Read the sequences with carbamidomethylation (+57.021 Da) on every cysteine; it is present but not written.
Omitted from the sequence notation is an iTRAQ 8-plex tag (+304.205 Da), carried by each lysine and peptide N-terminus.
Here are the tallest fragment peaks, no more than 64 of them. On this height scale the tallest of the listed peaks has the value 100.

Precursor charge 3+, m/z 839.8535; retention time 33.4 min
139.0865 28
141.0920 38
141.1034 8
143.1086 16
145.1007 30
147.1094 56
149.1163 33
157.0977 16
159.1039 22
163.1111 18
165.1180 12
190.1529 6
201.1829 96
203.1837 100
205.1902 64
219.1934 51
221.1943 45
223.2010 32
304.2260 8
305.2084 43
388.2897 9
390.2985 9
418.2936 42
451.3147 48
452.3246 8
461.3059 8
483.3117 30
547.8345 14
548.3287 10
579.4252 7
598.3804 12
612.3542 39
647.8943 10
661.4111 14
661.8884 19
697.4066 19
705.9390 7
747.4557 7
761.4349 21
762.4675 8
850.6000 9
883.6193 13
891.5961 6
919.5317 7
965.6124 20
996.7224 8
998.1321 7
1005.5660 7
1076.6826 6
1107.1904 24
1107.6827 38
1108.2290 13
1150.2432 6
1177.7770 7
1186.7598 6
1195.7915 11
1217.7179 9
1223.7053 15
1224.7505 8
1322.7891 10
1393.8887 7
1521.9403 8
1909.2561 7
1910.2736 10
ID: LKDEEVAQLKK
Confidence: confident
Modifications: only the fixed ones; Precursor mass error: -9.0 ppm; Share of listed intensity explained: 27%; Cleavages seen: 10 of 10; Organism: Capra hircus; Neutral mass: 2516.539 Da; Stretches of unproven order: none
Identified fragments:
- 305.2084: tag ion
- 390.2985: a1
- 418.2936: b1
- 451.3147: y1
- 483.3117: b3(2+)
- 547.8345: b4(2+)
- 612.3542: b5(2+)
- 661.8884: b6(2+)
- 697.4066: b7(2+)
- 761.4349: b8(2+)
- 850.6000: b2
- 883.6193: y2
- 965.6124: b3
- 1195.7915: y5
- 1223.7053: b5

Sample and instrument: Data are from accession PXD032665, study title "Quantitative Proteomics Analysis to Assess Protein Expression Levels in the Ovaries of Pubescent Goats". The sample was taken from Capra hircus. The sample: strain: Anhui white goat; material: ovary; itraq mix: prepubertal and pubertal ovaries. The enzyme used for digestion was trypsin. Note that the instrument was Q Exactive HF.